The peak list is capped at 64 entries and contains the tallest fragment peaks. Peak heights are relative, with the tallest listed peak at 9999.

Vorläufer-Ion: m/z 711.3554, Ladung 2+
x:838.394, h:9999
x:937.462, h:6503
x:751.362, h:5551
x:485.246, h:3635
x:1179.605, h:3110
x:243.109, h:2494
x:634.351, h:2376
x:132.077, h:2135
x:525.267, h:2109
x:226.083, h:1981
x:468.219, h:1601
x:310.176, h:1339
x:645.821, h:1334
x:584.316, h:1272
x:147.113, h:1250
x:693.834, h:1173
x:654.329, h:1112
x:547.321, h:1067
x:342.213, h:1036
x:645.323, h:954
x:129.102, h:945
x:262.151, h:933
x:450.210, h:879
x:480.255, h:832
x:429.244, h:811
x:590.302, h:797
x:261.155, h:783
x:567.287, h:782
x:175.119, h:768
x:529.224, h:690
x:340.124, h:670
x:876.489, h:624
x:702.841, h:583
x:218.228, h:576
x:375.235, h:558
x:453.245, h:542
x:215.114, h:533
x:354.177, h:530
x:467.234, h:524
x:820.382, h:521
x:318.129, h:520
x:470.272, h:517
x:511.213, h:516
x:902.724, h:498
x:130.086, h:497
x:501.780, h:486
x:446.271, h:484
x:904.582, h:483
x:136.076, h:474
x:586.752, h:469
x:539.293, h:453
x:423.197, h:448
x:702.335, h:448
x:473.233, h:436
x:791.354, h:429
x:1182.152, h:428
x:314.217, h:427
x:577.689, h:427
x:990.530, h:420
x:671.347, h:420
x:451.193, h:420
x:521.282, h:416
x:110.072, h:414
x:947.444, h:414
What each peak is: 147.113 (y1), 310.176 (y2), 525.267 (y4), 751.362 (y6), 838.394 (y7), 937.462 (y8), 1179.605 (y9), 590.302 (y9++), 654.329 (y10++), 243.109 (b2), 485.246 (b3), 584.316 (b4), 671.347 (b5), 129.102 (y1-H2O), 130.086 (y1-NH3), 820.382 (y7-H2O), 645.323 (y10-H2O++), 645.821 (y10-NH3++), 226.083 (b2-NH3), 467.234 (b3-H2O), 468.219 (b3-NH3), 567.287 (b4-NH3), 215.114 (a2), 702.841 (p-NH3++), 314.217 (int. K[GG]V-CO), 342.213 (int. K[GG]V), 429.244 (int. K[GG]VS), 470.272 (int. QK[GG]V), 136.076 (Imm-Y)
Suggested sequence: NQK[GG]VSPESQYK (99%)
PTMs: a diglycine remnant of ubiquitin on K3
Monoisotopic mass: 1420.6947 Da
Error: +1.1 ppm
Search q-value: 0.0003

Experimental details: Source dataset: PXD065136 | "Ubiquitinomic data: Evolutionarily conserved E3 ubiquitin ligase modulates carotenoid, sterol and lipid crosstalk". Organism: Phaffia rhodozyma. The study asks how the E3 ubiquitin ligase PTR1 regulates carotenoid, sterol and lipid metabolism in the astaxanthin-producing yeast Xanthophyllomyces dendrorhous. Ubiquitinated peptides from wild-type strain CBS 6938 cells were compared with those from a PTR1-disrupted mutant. Recorded for this sample: strain: CBS 6938; genotype: wild type; material: cells; time: 12 h culture; extract: K-ε-GG ubiquitin remnant peptide enrichment. The enzyme used for digestion was trypsin. The instrument in this experiment was Q Exactive HF-X; ions were fragmented by HCD.